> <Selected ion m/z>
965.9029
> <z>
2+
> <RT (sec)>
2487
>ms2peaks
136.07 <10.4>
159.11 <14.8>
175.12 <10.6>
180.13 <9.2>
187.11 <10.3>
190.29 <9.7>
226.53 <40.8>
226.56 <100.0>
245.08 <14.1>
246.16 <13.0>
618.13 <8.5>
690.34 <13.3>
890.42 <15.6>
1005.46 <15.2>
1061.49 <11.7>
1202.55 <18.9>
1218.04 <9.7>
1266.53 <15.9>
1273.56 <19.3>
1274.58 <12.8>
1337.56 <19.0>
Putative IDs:
- SVDEYANM(ox)DAEDESLAR (confidence 0.99)
Modifications: oxidation on M8
Theoretical neutral mass: 1929.7898 Da
Precursor mass error: +0.7 ppm
From protein: Rho GDP-dissociation inhibitor (FOMPIDRAFT_1022692, S8EHP0)
Neutral mass: 1929.791 Da
Residues the ladder does not order: S1-V2, D3-Y5, N7-M8, A10-E11, D12-L15
Peak assignments: 175.12 is y1 +R, 246.16 is y2 +A, 690.34 is y6, 890.42 is y8 +AE, 1005.46 is y9 +D, 1266.53 is y11 +NM(ox), 1337.56 is y12 +A, 187.11 is b2 +SV, 1273.56 is y12-CH4SO, 159.11 is a2, 136.07 is immonium Y

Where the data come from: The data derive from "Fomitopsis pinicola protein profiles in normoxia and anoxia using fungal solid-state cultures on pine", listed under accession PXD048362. The sample originates from Fomitopsis pinicola. Protein digestion was performed with trypsin. The instrument in this experiment was Orbitrap Exploris 480.